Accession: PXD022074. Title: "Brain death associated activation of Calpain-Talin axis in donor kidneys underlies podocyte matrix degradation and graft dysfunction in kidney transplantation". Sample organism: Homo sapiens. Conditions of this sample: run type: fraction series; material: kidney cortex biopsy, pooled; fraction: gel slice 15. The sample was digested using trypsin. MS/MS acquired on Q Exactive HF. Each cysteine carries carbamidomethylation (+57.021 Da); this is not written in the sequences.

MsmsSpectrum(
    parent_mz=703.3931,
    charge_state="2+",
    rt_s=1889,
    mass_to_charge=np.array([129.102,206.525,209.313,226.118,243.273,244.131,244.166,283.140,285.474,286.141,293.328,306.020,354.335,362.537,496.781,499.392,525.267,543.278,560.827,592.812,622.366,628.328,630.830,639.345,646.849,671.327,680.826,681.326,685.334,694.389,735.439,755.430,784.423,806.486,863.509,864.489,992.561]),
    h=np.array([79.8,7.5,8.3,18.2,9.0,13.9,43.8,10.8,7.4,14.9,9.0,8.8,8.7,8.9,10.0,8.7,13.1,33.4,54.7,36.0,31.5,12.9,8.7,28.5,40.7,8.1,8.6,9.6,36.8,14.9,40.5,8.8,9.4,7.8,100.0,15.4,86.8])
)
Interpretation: IGDKEGALTAFRK - 0.99
Modified residues: none
Intensity explained: 64%
Cleavages seen: 7 of 12
Protein match: 26S proteasome non-ATPase regulatory subunit 6 (PSMD6, Q15008)
Measured neutral mass: 1404.772 Da
Residues whose order the peaks leave open: G2-D3, T9-K13
Assigned peaks:
129.10,y1-H2O
244.13,internal-DK
286.14,b3
496.78,y9^2
525.27,b5-H2O
543.28,b5
560.83,y10^2
622.37,y5
646.85,y12^2
671.33,b7
694.39,precursor-H2O^2
735.44,y6
784.42,b8
806.49,y7
863.51,y8
992.56,y9